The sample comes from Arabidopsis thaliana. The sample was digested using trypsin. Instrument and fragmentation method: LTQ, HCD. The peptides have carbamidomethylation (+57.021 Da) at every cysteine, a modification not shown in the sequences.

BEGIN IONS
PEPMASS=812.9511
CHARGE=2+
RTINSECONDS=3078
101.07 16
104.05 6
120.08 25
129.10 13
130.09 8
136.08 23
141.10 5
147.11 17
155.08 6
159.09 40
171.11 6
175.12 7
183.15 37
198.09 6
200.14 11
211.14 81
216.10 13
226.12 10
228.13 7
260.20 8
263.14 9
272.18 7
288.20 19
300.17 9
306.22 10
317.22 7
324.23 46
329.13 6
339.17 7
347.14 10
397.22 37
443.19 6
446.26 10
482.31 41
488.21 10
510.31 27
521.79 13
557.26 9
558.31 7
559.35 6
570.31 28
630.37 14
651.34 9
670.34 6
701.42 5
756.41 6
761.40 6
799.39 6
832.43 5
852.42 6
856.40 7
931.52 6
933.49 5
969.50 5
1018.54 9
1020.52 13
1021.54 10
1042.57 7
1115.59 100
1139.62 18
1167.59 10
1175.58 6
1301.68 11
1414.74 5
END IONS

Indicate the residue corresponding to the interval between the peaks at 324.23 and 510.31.
The observed gap, 186.08, agrees with the residue mass of tryptophan (W), 186.08.

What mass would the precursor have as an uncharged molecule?
Neutral mass = 2 × (m/z − 1.00728) = 1623.888 Da.

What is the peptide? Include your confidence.
LPLWPSTEAAIEGIK
Confidence: 99%

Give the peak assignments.
129.10 = y1-H2O; 130.09 = y1-NH3; 147.11 = y1; 159.09 = immonium W; 171.11 = int. GI; 183.15 = a2; 211.14 = b2; 260.20 = y2; 272.18 = int. LW-CO; 300.17 = int. LW; 306.22 = b3-H2O; 317.22 = y3; 324.23 = b3; 397.22 = int. PLW; 446.26 = y4; 482.31 = a4; 510.31 = b4; 557.26 = int. PSTEAA; 558.31 = y11++; 559.35 = y5; 651.34 = y12++; 701.42 = y7; 756.41 = y14++; 931.52 = y9; 1018.54 = y10; 1115.59 = y11; 1301.68 = y12; 1414.74 = y13

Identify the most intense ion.
Ion: y11. m/z: 1115.59. Corresponds to the last 11 residues (PSTEAAIEGIK), charge 1+.

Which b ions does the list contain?
b2, b3 and b4.

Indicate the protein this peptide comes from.
Probable fructokinase-5 (At4g10260, O82616), residues 172 to 186; it is shared, with other genes numbering 1.